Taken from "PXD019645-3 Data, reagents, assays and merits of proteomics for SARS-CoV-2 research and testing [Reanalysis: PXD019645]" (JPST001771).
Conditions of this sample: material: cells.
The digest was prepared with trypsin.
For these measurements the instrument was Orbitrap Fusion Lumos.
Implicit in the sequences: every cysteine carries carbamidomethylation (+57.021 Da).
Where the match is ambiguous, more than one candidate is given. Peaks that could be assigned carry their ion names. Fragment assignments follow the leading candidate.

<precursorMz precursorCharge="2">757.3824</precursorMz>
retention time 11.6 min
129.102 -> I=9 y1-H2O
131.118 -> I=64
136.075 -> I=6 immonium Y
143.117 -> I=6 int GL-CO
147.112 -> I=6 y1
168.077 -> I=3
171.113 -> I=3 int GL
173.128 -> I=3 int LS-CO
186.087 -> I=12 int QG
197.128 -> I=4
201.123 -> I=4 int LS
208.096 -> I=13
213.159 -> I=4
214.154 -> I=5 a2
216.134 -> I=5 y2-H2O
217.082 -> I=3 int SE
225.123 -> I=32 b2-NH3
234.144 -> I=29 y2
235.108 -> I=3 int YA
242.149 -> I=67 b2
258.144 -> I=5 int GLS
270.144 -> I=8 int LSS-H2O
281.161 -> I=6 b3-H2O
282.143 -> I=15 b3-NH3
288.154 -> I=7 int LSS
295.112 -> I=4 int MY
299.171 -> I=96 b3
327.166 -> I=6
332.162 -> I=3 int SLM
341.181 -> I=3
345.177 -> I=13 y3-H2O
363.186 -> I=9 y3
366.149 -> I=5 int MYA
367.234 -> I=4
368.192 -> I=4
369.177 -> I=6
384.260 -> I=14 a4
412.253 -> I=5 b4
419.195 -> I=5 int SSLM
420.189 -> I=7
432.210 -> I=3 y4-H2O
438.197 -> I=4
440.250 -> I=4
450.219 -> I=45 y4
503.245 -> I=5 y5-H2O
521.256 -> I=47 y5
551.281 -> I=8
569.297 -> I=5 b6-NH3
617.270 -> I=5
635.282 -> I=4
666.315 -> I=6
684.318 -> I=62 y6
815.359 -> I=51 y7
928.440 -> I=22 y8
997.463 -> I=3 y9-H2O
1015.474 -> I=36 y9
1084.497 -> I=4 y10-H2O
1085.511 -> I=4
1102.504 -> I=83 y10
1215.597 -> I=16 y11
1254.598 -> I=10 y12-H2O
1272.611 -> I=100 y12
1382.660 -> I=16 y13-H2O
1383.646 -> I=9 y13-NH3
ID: LQGLSSLMYASESK - 99%
PTMs: none
Chemical formula: C65H108N16O23S
Theoretical neutral mass: 1512.7494 Da
Error: +0.6 ppm
Bonds covered: 12 of 13
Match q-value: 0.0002
Observed mass: 1512.750 Da
Residues whose order the peaks leave open: L1-Q2